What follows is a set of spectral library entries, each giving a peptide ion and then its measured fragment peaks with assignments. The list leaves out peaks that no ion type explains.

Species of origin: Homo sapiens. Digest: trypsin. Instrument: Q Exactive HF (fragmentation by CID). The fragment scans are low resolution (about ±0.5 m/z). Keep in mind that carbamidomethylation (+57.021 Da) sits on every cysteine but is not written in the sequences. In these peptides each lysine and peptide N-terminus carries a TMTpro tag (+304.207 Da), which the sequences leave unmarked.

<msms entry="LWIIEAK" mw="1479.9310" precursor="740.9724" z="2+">
<mzs>390.3 418.3 419.2 451.3 452.2 522.4 523.4 576.4 604.3 605.4 633.4 651.4 652.4 689.4 717.5 718.5 732.0 764.5 765.4 830.5 831.5 877.6 878.5 959.6 960.6 1030.6 1031.6 1063.6 1064.6</mzs>
<intensities>0.22 0.83 0.07 0.35 0.04 0.57 0.06 0.11 0.59 0.10 0.13 0.66 0.07 0.09 0.84 0.20 0.21 0.77 0.12 0.55 0.12 0.54 0.09 0.57 0.10 0.31 0.09 1.00 0.26</intensities>
<ann>"a1" "b1" "b1 isotope" "y1" "y1 isotope" "y2" "y2 isotope" "a2" "b2" "b2 isotope" "y3-H2O" "y3" "y3 isotope" "a3" "b3" "b3 isotope" "precursor-H2O 2+" "y4" "y4 isotope" "b4" "b4 isotope" "y5" "y5 isotope" "b5" "b5 isotope" "b6" "b6 isotope" "y6" "y6 isotope"</ann>
</msms>
Assignment confidence: near certain